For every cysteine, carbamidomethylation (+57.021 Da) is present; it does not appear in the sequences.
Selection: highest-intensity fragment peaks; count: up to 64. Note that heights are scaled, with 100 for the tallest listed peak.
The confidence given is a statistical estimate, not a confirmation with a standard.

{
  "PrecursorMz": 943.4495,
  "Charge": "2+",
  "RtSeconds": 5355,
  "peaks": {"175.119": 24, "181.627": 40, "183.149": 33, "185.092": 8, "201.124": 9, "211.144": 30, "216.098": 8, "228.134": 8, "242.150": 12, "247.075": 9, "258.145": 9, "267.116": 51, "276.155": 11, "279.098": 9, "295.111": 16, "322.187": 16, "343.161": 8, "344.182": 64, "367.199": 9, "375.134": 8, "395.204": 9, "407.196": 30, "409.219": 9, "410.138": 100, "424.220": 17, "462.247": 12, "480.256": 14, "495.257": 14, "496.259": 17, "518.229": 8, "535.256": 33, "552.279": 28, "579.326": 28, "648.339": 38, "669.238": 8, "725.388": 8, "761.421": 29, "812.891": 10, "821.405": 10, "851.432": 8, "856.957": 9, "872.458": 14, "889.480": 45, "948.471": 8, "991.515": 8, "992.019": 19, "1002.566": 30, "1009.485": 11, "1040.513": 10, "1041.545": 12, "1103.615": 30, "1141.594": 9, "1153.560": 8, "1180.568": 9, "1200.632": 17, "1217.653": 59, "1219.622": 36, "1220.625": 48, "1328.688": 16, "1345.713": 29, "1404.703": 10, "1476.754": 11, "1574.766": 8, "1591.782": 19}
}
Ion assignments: 216.098 = internal NT; 242.150 = internal IQ; 247.075 = internal DM; 258.145 = y2-H2O; 267.116 = a2; 276.155 = y2; 279.098 = internal YD; 295.111 = b2; 375.134 = internal DMQ; 407.196 = y3; 410.138 = b3; 518.229 = y4-NH3; 535.256 = y4; 648.339 = y5; 669.238 = b5; 761.421 = y6; 872.458 = y7-NH3; 889.480 = y7; 1002.566 = y8; 1103.615 = y9; 1200.632 = y10-NH3; 1217.653 = y10; 1328.688 = y11-NH3; 1345.713 = y11; 1476.754 = y12; 1574.766 = y13-NH3; 1591.782 = y13
Suggested sequence: MYDMQNTIQILQMEK, 99%
Molecular formula: C80H132N20O26S3
Calculated mass: 1884.8784 Da
Precursor mass error: +3.2 ppm
Measured neutral mass: 1884.884 Da
Residues the ladder does not order: M1-Y2, E14-K15

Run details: Species of origin: Cricetulus griseus. Recorded for this sample: strain: CHO-K1GS (non-antibody producing); material: cell pellet; medium: CD FortiCHO with 4 mM L-glutamine; treatment: cycloheximide before harvest; dose: 100 µg/ml for 5 min; time: 96 h (exponential phase). The peptides come from proteins digested with trypsin. Acquisition details: instrument Orbitrap Eclipse, fragmentation HCD.